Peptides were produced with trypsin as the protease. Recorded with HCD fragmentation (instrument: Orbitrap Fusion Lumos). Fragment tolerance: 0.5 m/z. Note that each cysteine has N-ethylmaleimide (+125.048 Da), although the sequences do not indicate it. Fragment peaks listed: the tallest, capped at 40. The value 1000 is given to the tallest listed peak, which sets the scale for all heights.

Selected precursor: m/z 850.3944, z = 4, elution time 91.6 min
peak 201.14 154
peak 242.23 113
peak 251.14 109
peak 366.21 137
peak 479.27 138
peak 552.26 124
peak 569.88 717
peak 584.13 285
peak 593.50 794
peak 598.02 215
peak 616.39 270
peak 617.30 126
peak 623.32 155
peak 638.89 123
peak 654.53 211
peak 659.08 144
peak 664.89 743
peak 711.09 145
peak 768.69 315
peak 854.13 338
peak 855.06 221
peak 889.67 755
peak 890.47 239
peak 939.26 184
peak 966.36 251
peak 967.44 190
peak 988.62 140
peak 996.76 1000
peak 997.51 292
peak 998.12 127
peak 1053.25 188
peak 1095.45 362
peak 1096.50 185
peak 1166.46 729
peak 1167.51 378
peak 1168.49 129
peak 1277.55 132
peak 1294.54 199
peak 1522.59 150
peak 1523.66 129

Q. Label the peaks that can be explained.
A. 552.26 (y4), 623.32 (y5), 966.36 (y7), 1095.45 (y8), 1166.46 (y9), 1294.54 (y10), 1522.59 (y12), 251.14 (b2), 366.21 (b3), 479.27 (b4), 616.39 (b5), 598.02 (b10++), 654.53 (b11++), 711.09 (b12++), 854.13 (b15++), 569.88 (b15+++), 889.67 (b16++), 593.50 (b16+++), 939.26 (b17++), 996.76 (b18++), 664.89 (b18+++), 1053.25 (b19++), 1277.55 (y10-NH3), 768.69 (b13++ or b21+++), 617.30 (b5 isotope), 967.44 (y7 isotope), 1096.50 (y8 isotope), 1167.51 (y9 isotope), 1523.66 (y12 isotope)

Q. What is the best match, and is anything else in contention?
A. HIDIHPENTHILDGNAVDLQAECDAFEEK - high, 99%

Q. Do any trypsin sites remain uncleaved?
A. Zero missed sites.

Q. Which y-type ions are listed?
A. y4, y5, y7, y8, y9, y10 and y12.

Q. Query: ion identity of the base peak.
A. That's b18++ at m/z 996.76, in other words the first 18 residues (HIDIHPENTHILDGNAVD), charge 2+.